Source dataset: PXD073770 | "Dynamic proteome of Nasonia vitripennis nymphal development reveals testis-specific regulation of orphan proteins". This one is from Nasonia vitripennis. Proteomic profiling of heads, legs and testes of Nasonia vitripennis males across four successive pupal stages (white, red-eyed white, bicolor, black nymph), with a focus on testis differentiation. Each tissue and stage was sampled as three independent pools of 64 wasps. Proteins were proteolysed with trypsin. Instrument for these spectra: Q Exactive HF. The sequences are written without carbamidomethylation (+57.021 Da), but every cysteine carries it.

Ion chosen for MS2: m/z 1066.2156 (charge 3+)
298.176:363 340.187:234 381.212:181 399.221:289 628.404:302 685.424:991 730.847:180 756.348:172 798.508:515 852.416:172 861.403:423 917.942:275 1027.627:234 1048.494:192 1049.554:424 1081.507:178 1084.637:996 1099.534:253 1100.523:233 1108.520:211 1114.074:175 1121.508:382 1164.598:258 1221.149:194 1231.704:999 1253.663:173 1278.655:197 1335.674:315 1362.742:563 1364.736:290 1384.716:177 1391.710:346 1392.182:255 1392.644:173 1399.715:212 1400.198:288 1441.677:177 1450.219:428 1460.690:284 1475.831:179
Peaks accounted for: 628.404 is y6+ | 685.424 is y7+ +G | 798.508 is y8+ +I | 1084.637 is y11+ +GTQ | 1231.704 is y12+ +F | 1362.742 is y13+ +M | 1475.831 is y14+ +L | 1049.554 is y19++ | 1114.074 is y20++ +E | 1164.598 is y21++ +T | 1221.149 is y22++ +L | 1278.655 is y23++ +D | 1335.674 is y24++ +N | 1399.715 is y25++ +Q | 1450.219 is y26++ +T | 298.176 is b3+ +SPI | 399.221 is b4+ +T | 756.348 is b7+ +QND | 1099.534 is b10+ +LTE | 1460.690 is b13+ +PIE(na) | 381.212 is b4-H2O+ | 852.416 is b8-NH3+ | 1081.507 is b10-H2O+ | 340.187 is int EPI
Match: SPITQNDLTEPIEFNLMFGTQIGPTGLIK with a sodium ion in place of a proton (+21.982 Da) (unlocalised) 0.90
Taxon: Nasonia vitripennis
Precursor neutral mass: 3195.625 Da